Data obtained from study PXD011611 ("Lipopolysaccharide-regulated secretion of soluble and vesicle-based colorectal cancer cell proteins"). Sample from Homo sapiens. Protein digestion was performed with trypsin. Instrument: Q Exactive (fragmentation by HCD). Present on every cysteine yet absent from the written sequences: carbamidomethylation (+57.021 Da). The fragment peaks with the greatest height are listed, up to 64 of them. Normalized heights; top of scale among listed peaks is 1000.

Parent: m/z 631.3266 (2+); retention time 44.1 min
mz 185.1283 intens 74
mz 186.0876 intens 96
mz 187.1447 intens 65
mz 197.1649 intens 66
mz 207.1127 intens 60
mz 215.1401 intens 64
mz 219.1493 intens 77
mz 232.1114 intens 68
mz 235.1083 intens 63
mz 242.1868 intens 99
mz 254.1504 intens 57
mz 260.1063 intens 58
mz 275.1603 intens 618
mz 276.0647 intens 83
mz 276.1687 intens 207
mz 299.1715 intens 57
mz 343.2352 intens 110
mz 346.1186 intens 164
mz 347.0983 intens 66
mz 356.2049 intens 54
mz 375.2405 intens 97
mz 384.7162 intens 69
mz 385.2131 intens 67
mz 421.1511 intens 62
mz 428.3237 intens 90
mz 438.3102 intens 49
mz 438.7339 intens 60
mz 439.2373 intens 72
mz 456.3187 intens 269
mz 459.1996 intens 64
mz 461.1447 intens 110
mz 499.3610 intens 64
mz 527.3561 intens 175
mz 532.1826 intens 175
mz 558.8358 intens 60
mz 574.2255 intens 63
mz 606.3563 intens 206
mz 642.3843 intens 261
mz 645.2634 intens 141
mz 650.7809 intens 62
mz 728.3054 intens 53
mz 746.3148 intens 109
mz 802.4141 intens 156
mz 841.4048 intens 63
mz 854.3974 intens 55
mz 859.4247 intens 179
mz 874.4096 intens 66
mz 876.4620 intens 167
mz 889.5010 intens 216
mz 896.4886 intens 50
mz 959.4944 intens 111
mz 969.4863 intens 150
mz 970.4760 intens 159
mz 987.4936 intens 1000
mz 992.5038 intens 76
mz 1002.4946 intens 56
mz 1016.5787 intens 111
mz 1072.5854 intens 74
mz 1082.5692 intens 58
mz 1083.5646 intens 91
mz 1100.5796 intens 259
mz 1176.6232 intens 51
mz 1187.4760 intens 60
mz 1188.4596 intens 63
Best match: KITIADCGQLE(me)
Confidence: strong
Also possible: none in contention
Molecular formula: C53H92N14O19S
Mass error: +0.2 ppm
Intensity explained: 58%
Backbone bonds with an ion: 8 of 10
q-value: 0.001
Source protein: Peptidyl-prolyl cis-trans isomerase A (PPIA, P62937)
Position in protein: 155-165
Taxon: Homo sapiens
Observed mass: 1260.639 Da
Residues the ladder does not order: K1-I2, G8-Q9
Fragment matches: 275.16 is y2, 242.19 is b2, 343.24 is b3, 456.32 is b4, 527.36 is b5, 642.38 is b6, 802.41 is b7, 987.49 is b9, 1100.58 is b10, 385.21 is y3-H2O, 438.31 is b4-H2O, 969.49 is b9-H2O, 970.48 is b9-NH3, 1082.57 is b10-H2O, 428.32 is a4, 499.36 is a5, 959.49 is a9, 1072.59 is a10, 185.13 is int IA, 186.09 is int GQ, 187.14 is int IT-CO, 215.14 is int IT, 276.06 is int DC, 299.17 is int GQL, 346.12 is int CGQ, 459.20 is int CGQL, 461.14 is int DCGQ